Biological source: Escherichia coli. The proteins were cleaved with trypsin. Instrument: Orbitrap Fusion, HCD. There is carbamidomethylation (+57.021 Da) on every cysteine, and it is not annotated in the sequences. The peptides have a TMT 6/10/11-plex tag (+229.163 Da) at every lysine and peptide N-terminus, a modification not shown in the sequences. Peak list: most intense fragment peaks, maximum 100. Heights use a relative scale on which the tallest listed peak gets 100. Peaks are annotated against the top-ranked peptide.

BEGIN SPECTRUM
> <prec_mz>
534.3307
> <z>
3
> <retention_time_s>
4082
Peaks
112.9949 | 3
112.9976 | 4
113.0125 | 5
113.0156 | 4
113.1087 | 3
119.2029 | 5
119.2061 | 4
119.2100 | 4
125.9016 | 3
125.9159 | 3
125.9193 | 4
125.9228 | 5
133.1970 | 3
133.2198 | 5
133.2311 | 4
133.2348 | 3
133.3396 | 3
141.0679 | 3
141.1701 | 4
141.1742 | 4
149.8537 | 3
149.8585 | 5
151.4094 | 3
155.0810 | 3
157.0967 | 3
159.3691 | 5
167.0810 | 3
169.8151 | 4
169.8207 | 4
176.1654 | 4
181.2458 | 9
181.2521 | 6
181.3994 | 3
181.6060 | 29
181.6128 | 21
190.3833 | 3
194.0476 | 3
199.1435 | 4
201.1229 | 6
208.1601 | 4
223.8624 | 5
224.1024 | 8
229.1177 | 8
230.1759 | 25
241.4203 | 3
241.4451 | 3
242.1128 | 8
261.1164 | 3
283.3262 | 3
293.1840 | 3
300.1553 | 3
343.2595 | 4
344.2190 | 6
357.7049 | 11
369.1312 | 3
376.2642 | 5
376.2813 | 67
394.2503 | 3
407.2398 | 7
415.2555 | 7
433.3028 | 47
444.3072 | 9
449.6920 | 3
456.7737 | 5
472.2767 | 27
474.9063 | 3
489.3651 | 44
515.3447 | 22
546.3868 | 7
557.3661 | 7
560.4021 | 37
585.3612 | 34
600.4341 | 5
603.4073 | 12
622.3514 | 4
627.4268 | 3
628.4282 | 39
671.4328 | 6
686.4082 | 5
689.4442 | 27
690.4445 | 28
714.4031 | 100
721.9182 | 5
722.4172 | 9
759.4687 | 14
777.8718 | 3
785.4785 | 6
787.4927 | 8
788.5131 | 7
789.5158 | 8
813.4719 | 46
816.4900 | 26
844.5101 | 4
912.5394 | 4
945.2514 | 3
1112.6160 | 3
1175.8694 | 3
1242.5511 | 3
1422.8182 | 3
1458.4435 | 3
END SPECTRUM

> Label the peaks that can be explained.
376.2813,y1
489.3651,y2
560.4021,y3
689.4442,y4
788.5131,y5
344.2190,b1
415.2555,b2
472.2767,b3
585.3612,b4
714.4031,b5
813.4719,b6
912.5394,b7
1112.6160,b9
671.4328,y4-H2O
557.3661,a4
686.4082,a5
785.4785,a6
789.5158,y5+i

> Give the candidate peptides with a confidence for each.
* NAGIEVVEALK (confidence 99%)

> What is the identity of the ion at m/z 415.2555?
The peak at m/z 415.2555 is assigned to b2, which represents the first 2 residues (NA), charge 1+.